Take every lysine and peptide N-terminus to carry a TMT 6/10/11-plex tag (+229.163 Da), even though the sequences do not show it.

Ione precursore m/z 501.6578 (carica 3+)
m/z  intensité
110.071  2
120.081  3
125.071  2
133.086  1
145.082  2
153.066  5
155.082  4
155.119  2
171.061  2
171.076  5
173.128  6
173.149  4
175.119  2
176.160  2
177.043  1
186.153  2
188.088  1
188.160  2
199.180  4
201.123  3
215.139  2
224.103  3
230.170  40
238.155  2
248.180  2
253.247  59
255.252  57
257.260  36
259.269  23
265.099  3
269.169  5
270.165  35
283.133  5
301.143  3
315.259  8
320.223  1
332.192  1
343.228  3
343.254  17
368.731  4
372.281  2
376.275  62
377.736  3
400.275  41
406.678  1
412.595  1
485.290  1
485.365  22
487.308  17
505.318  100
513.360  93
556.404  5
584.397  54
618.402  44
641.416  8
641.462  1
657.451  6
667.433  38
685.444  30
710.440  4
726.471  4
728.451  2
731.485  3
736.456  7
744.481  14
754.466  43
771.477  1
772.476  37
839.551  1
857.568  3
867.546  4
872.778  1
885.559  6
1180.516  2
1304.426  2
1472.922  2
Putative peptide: LGLATSLIEK, confident
Modified residues: only the fixed ones; Elemental formula: C63[13C]8H125N13[15N]2O19; Calculated monoisotopic mass: 1501.9485 Da; Matched intensity: 68%; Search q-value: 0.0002; Organism: Pisum sativum; Measured neutral mass: 1501.952 Da
Ions assigned: 376.275 is y1, 505.318 is y2, 618.402 is y3, 731.485 is y4, 343.254 is b1, 400.275 is b2, 513.360 is b3, 584.397 is b4, 685.444 is b5, 772.476 is b6, 885.559 is b7, 487.308 is y2-18, 667.433 is b5-18, 754.466 is b6-18, 867.546 is b7-18, 315.259 is a1, 372.281 is a2, 485.365 is a3, 556.404 is a4, 657.451 is a5, 744.481 is a6, 857.568 is a7, 173.128 is internal-SL-28, 201.123 is internal-SL, 230.170 is tag ion

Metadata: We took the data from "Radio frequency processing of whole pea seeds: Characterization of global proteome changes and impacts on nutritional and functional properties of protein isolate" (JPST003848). Sample source (organism): Lathyrus oleraceus subsp. oleraceus. The sample: material: seed protein isolate. The enzyme used for digestion was trypsin. Data acquired on Q Exactive.